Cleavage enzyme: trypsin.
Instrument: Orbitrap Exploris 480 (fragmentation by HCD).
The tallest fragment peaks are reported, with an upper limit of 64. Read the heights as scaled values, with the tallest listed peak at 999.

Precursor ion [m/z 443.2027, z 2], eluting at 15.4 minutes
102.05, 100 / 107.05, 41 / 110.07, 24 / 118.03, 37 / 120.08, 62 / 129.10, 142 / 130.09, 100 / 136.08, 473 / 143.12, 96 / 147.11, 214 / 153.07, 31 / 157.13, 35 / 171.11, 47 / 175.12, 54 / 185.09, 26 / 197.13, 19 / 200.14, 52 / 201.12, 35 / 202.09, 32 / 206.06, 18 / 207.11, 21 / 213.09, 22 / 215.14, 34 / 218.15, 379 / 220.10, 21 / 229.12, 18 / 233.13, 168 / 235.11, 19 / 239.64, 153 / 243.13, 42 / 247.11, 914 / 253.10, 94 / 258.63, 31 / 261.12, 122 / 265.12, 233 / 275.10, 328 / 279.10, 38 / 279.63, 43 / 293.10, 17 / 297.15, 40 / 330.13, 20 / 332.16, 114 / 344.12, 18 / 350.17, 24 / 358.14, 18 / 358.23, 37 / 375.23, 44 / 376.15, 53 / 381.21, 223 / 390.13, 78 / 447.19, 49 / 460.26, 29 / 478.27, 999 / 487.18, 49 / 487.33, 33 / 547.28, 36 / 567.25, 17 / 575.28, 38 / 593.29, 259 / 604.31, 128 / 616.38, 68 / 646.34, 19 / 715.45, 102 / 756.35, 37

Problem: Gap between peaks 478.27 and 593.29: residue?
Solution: The gap comes to 115.02. The residue that fits is aspartate (D), residue mass 115.03.

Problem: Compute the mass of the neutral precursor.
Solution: Subtract 1.00728 from the m/z and multiply the result by 2: 884.391 Da.

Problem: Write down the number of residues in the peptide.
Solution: 7 residues in total.

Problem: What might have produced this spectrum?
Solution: EYDPYAK [0.99]

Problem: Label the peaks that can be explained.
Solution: y1 +K = 147.11, y2 +A = 218.15, y3 +Y = 381.21, y4 +P = 478.27, y4²⁺ = 239.64, y5 +D = 593.29, y5²⁺ = 297.15, y6 +Y = 756.35, y1-H2O = 129.10, y1-NH3 = 130.09, y2-H2O = 200.14, y2-NH3 = 201.12, y4-H2O = 460.26, y5-H2O = 575.28, b2-H2O = 275.10, b3-H2O = 390.13, b4-H2O = 487.18, a1 = 102.05, a2 = 265.12, internal DP-CO = 185.09, internal YA-CO = 207.11, internal DP = 213.09, internal PY-CO = 233.13, internal YA = 235.11, internal PY = 261.12, internal YD = 279.10, internal PYA = 332.16, internal YDP = 376.15, internal DPYA = 447.19, Y immonium = 136.08

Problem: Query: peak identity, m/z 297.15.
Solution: The peak at m/z 297.15 belongs to y5²⁺, i.e. the last 5 residues (DPYAK), charge 2+.

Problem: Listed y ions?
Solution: y1, y2, y3, y4, y5 and y6.